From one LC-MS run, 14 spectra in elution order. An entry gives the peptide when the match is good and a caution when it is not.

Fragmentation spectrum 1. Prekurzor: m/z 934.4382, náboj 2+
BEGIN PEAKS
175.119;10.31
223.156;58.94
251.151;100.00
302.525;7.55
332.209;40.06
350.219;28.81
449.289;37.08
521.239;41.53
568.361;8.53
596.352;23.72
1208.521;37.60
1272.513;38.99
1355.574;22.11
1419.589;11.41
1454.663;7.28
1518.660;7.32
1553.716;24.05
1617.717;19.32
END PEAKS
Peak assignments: y1 at 175.119, a2 at 223.156, b2 at 251.151, b3-H2O at 332.209, b3 at 350.219, b4 at 449.289, y5 at 521.239, a5 at 568.361, b5 at 596.352, y11-CH4SO at 1208.521, y11 at 1272.513, y12 at 1419.589, y13-CH4SO at 1454.663, y13 at 1518.660, y14-CH4SO at 1553.716, y14 at 1617.717
Suggested sequence: HLVVFPM[Oxidation]YTQN[Deamidated]GSSDR, 90%
Mods: oxidation on M7 and deamidation on N11

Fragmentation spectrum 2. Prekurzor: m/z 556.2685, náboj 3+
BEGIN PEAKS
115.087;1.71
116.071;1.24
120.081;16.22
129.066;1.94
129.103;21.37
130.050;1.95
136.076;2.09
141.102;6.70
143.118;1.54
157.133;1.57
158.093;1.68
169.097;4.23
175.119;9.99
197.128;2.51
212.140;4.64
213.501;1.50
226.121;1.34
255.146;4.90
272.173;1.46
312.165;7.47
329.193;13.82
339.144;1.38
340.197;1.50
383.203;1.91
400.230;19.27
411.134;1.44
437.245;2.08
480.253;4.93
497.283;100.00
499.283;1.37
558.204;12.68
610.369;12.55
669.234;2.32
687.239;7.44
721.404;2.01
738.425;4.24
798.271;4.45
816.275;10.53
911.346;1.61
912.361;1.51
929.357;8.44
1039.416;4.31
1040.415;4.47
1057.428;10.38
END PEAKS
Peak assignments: internal AG at 129.066, internal PA-CO at 141.102, y1-NH3 at 158.093, internal PA at 169.097, y1 at 175.119, internal PAG at 226.121, y2-NH3 at 255.146, y2 at 272.173, y3-NH3 at 312.165, y3 at 329.193, y4-NH3 at 383.203, y4 at 400.230, y5-NH3 at 480.253, y5 at 497.283, y6 at 610.369, b7-NH3 at 798.271, b9-H2O at 1039.416, b9-H2O+i at 1040.415, b9 at 1057.428
Suggested sequence: M[Oxidation]QHATDDELLPAGPR, 35%

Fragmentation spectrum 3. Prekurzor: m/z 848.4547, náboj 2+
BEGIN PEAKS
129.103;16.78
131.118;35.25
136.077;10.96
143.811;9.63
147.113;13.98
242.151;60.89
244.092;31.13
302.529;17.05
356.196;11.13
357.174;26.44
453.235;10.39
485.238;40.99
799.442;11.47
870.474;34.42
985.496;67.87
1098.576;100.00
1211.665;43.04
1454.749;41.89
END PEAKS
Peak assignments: y1-H2O at 129.103, y1 at 147.113, b2 at 242.151, internal NE at 244.092, b3 at 356.196, b4 at 485.238, y9 at 799.442, y10 at 870.474, y11 at 985.496, y12 at 1098.576, y13 at 1211.665, y15 at 1454.749
Suggested sequence: LQNEILDASN[Ammonia-loss]GLGAAVK, 65%

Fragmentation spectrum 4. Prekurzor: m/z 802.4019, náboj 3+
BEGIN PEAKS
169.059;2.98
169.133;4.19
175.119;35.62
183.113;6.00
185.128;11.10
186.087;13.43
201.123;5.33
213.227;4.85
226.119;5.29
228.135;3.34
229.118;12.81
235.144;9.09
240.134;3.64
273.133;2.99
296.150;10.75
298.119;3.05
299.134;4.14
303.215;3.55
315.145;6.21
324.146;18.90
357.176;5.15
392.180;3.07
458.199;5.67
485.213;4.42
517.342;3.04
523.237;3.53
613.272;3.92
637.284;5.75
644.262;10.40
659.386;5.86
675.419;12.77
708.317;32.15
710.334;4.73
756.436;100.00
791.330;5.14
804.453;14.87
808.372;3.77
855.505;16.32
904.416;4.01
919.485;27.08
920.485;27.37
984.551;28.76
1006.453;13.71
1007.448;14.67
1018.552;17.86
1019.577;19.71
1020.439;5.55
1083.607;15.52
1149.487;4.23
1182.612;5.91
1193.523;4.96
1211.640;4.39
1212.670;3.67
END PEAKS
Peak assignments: y1 at 175.119, internal AN at 186.087, internal VE-CO at 201.123, internal QV at 228.135, internal VE at 229.118, a2 at 296.150, internal WQ at 315.145, b2 at 324.146, internal QVE at 357.176, b5 at 523.237, b6 at 637.284, y7 at 659.386, b7 at 708.317, y8 at 756.436, y9 at 855.505, y10 at 984.551, b10 at 1007.448, y11 at 1083.607, b11 at 1193.523
Suggested sequence: HWAGANAPSN[Deamidated]WQVEVPGGTLGVR as its M+1 isotope, 40%; alternatively HWAGANAPSNWQVEVPGGTLGVR as its M+2 isotope, 40%; alternatively HWAGANAPSNWQ[Deamidated]VEVPGGTLGVR as its M+1 isotope, 10%
A deamidated peptide is hard to tell from a heavier isotope of the unmodified one.

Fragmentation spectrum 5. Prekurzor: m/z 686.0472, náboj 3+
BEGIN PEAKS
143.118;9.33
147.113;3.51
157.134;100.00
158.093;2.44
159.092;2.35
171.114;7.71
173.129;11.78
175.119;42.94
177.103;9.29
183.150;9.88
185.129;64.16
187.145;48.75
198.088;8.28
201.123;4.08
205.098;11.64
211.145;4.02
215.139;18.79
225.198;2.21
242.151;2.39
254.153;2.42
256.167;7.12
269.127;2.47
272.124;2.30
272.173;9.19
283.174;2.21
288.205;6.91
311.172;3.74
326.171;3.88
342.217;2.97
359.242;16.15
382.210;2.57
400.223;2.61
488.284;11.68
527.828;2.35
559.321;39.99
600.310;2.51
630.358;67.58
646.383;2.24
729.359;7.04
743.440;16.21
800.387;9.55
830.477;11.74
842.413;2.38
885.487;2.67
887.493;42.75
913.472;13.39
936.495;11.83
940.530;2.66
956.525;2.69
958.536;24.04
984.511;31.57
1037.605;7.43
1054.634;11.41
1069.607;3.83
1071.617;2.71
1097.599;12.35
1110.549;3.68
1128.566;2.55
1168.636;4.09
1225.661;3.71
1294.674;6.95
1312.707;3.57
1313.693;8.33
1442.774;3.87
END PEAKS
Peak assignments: a2 at 157.134, y1-NH3 at 158.093, internal SL-CO at 173.129, y1 at 175.119, b2 at 185.129, internal SL at 201.123, internal LAG at 242.151, b3 at 256.167, internal AAE at 272.124, y2 at 288.205, y3-NH3 at 342.217, y3 at 359.242, b5-H2O at 382.210, b5 at 400.223, y4 at 488.284, y5 at 559.321, y6 at 630.358, y7 at 743.440, y8 at 830.477, a9 at 885.487, y9 at 887.493, b9 at 913.472, y10-H2O at 940.530, a10 at 956.525, y10 at 958.536, b10 at 984.511, a11 at 1069.607, y11 at 1071.617, b11 at 1097.599, b12 at 1168.636, b13 at 1225.661, b14-H2O at 1294.674
Suggested sequence: ALAGSLDREALAGSLAAEALR as its M+1 isotope, 99%
Mods: none
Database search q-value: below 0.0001

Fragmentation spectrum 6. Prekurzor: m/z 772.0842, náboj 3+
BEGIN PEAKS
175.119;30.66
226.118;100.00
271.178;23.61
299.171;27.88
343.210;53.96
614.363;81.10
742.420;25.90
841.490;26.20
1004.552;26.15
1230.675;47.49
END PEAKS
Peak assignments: y1 at 175.119, internal PQ at 226.118, a4 at 271.178, b4 at 299.171, y3 at 343.210, y6 at 614.363, y7 at 742.420, y8 at 841.490, y9 at 1004.552
Suggested sequence: AAGVVIDDAAVTPQYVQGLTPAR as its M+2 isotope, 45%; alternatively AAGVVIDDAAVTPQYVQGITPAR as its M+2 isotope, 45%
Mass alone cannot separate the I and L versions.

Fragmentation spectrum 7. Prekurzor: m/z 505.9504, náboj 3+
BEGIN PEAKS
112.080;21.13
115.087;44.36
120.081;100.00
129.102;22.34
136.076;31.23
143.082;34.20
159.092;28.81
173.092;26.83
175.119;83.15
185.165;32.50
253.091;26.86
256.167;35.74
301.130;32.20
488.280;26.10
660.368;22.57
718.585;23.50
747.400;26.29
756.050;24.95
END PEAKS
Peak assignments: a2 at 115.087, b2 at 143.082, Imm-W at 159.092, internal TA at 173.092, y1 at 175.119, b3 at 256.167, internal WN at 301.130, y4 at 488.280, y6 at 660.368, y7 at 747.400
Suggested sequence: AALVWNLSTAELAR as its M+1 isotope, 65%; alternatively AALVWNISTAELAR as its M+1 isotope, 25%
Mass alone cannot separate the I and L versions.

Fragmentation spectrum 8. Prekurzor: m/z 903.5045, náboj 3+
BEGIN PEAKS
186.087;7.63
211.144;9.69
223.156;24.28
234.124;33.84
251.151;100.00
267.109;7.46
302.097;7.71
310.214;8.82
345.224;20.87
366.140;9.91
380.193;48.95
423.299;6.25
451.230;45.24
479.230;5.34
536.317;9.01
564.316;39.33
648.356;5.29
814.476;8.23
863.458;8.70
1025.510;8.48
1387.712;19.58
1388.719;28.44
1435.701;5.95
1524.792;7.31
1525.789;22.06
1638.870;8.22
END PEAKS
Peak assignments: internal LP at 211.144, a2 at 223.156, b2 at 251.151, internal HE at 267.109, internal LPV at 310.214, y3 at 345.224, b3 at 380.193, internal PLVL at 423.299, b4 at 451.230, a5 at 536.317, b5 at 564.316, y8 at 814.476, y15 at 1387.712, y15+i at 1388.719, y16 at 1524.792, y16+i at 1525.789
Suggested sequence: LHEALPVPLVLHGSSGVADAVIADAVR as its M+2 isotope, 90%
Mods: none
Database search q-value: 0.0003

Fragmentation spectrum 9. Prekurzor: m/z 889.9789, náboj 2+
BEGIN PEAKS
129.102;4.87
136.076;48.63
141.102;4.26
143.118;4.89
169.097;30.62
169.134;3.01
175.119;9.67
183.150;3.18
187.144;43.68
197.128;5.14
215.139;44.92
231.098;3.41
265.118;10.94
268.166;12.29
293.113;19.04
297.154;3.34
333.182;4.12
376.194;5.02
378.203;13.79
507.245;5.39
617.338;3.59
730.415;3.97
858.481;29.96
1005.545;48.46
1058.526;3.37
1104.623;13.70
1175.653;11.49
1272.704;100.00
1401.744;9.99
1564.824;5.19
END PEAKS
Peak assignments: Imm-Y at 136.076, internal PA-CO at 141.102, internal PA at 169.097, y1 at 175.119, a2 at 187.144, b2-H2O at 197.128, b2 at 215.139, internal YE-CO at 265.118, internal PAV at 268.166, internal YE at 293.113, y3 at 376.194, b3 at 378.203, b4 at 507.245, y5 at 617.338, y6 at 730.415, y8 at 858.481, y9 at 1005.545, y10 at 1104.623, y11 at 1175.653, y12 at 1272.704, y13 at 1401.744, y14 at 1564.824
Suggested sequence: TLYEPAVFGALQLSNR, 99%
Mods: none
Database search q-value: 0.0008
Peptide ends: one end was not made by the enzyme

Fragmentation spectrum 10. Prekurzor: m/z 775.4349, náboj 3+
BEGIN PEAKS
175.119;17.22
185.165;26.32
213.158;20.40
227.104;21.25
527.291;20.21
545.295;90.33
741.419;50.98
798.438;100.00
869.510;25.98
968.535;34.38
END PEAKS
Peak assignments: a2 at 185.165, b2 at 213.158, internal PE at 227.104, y5-H2O at 527.291, y5 at 545.295, y7 at 741.419, y8 at 798.438, b10 at 869.510, y10 at 968.535
Suggested sequence: IVVGTSAGLAPEIM[Oxidation]GLGPVPATEK as its M+1 isotope, 90%
Mods: oxidation on M14
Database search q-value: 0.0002

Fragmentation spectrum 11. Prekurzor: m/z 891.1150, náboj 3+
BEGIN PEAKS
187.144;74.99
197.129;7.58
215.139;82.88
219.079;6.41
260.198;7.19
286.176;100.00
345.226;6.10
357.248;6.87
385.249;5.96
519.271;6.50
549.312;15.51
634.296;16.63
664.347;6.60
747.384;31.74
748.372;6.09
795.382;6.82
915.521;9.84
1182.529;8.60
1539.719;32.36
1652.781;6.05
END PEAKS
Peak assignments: a2 at 187.144, b2-H2O at 197.129, b2 at 215.139, b3 at 286.176, y3 at 345.226, a4 at 357.248, b4 at 385.249, internal PAAAAH at 519.271, y5 at 549.312, y6 at 664.347, y7 at 795.382, y11 at 1182.529, y14 at 1539.719, y15 at 1652.781
Suggested sequence: TLAVPAAAAHDIPLFDNSAMDGFAVR as its M+1 isotope, 90%
Mods: none
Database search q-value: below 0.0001

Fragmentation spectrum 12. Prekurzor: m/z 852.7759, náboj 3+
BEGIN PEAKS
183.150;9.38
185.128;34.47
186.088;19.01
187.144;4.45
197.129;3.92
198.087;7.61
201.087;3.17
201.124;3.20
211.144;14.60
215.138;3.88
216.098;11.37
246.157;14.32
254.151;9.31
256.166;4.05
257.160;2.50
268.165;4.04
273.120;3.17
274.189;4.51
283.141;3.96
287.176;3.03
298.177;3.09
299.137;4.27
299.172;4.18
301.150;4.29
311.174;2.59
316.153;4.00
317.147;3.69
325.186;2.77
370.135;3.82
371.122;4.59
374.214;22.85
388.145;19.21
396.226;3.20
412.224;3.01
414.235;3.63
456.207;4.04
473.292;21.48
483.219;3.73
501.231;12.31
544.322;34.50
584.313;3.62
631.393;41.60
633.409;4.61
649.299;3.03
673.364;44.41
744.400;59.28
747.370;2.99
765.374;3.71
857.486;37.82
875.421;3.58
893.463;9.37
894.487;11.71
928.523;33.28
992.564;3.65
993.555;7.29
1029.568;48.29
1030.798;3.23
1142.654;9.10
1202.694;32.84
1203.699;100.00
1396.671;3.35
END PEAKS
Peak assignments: b2 at 185.128, internal GAG at 186.088, internal TL-CO at 187.144, internal TL-H2O at 197.129, internal TN-H2O at 198.087, internal AE at 201.087, internal TL at 215.138, internal TN at 216.098, y2 at 246.157, b3 at 256.166, internal TNT-H2O at 299.137, internal AVQ at 299.172, internal AAGT at 301.150, internal TNT at 317.147, y3 at 374.214, b5-H2O at 396.226, b5 at 414.235, y5 at 544.322, y6 at 673.364, y7 at 744.400, b8-H2O at 747.370, b8 at 765.374, y8 at 857.486, b10-H2O at 875.421, y9 at 928.523, y10 at 1029.568, y11 at 1142.654
Suggested sequence: IAAGTSTYGAGFTNTLTALAEAVQAR as its M+1 isotope, 95%
Mods: none
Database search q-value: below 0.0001

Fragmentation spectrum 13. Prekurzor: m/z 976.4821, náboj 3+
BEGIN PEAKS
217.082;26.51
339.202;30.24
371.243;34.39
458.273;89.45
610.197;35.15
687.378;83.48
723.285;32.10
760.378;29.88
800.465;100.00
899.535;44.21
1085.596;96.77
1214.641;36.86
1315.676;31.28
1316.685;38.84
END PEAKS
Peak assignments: internal PIQ at 339.202, y3 at 371.243, y4 at 458.273, y6 at 687.378, y7 at 800.465, y8 at 899.535, y10 at 1085.596, y11 at 1214.641, y12 at 1315.676, y12+i at 1316.685
Suggested sequence: M[Oxidation]SYDDIDFSPIQALTEGEVITQSPVR, 90%
Mods: oxidation on M1
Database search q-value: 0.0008

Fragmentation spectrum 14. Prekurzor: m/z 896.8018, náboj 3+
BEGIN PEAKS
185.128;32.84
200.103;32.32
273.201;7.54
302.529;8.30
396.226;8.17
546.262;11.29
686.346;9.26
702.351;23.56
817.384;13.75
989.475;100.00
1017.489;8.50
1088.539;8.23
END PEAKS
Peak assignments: internal LA at 185.128, b2 at 200.103, b4-H2O at 396.226, b7 at 686.346, y9 at 989.475, y10 at 1088.539
Suggested sequence: AQLTGSQPLATAFEALVPEMASGEIR as its M+1 isotope, 60%

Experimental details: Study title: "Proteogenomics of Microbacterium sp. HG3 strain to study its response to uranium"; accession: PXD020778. The material is from Microbacterium sp. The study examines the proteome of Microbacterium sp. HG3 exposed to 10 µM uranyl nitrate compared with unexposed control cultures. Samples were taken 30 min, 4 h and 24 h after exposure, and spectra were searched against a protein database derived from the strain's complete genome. Sample details: strain: HG3. The digesting enzyme was trypsin. The experiment used Q Exactive HF as its mass spectrometer.